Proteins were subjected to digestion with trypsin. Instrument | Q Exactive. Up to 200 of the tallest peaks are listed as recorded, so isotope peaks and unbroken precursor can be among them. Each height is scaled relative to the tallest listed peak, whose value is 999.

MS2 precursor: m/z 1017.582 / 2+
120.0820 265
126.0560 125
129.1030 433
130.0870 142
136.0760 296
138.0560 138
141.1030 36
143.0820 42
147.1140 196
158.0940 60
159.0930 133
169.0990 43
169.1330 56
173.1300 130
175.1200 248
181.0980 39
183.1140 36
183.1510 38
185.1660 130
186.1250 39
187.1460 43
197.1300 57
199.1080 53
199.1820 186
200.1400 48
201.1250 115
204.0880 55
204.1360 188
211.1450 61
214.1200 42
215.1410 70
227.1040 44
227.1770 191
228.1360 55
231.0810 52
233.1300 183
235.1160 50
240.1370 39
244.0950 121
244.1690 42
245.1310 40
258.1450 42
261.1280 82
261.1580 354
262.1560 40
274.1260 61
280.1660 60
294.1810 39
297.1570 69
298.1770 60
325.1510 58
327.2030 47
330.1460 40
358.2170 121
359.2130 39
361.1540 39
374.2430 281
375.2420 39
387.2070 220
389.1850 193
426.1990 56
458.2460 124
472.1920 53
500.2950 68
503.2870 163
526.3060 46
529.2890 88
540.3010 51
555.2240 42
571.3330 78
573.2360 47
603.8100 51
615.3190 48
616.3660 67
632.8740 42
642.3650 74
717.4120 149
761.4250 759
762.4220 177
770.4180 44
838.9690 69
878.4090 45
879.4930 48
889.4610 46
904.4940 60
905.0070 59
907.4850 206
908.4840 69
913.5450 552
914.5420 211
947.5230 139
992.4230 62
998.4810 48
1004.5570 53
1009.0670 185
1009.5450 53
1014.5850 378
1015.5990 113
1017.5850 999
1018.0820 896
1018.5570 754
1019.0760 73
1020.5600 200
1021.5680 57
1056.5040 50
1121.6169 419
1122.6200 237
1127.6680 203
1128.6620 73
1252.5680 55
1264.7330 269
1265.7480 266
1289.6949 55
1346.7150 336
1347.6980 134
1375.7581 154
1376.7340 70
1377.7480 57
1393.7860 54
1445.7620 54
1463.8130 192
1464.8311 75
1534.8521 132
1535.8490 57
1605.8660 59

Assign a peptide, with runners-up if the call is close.
IIMAAAAQHLTPVTLELGGK
Assignment confidence: 0.99

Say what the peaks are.
y1-H2O (129.10); y1-NH3 (130.09); AA internal (143.08); y1 (147.11); PV-CO internal (169.13); VT-CO internal (173.13); TP-H2O internal (181.10); VT-H2O internal (183.11); y2-H2O (186.13); LT-CO internal (187.15); PV internal (197.13); TP internal (199.11); a2 (199.18); VT internal (201.13); y2 (204.14); AAA internal (214.12); LT internal (215.14); b2 (227.18); LGG internal (228.14); IM internal (245.13); y3 (261.16); TPV-H2O internal (280.17); TPV internal (298.18); b3 (358.22); y4 (374.24); IMAA internal (387.21); b5 (500.30); y5 (503.29); PVTLE internal (540.30); b6 (571.33); y6 (616.37); y12^2+ (632.87); b7 (642.37); y7 (717.41); b8 (770.42); y17^2+ (838.97); a9 (879.49); b9-H2O (889.46); y18^2+ (904.49); b9 (907.49); b9 iso1 (908.48); y9 (913.55); y9 iso1 (914.54); parent-NH3^2+ (1009.07); y10 (1014.59); b10 (1020.56); b10 iso1 (1021.57); b11 (1121.62); b11 iso1 (1122.62); y11 (1127.67); y11 iso1 (1128.66); y12 (1264.73); y13-NH3 (1375.76); y14 (1463.81); y15 (1534.85); y15 iso1 (1535.85); y16 (1605.87)

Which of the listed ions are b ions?
b2, b3, b5, b6, b7, b8, b9, b10 and b11.

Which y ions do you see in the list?
y1, y2, y3, y4, y5, y6, y7, y9, y10, y11, y12, y14, y15, y16, y17 and y18.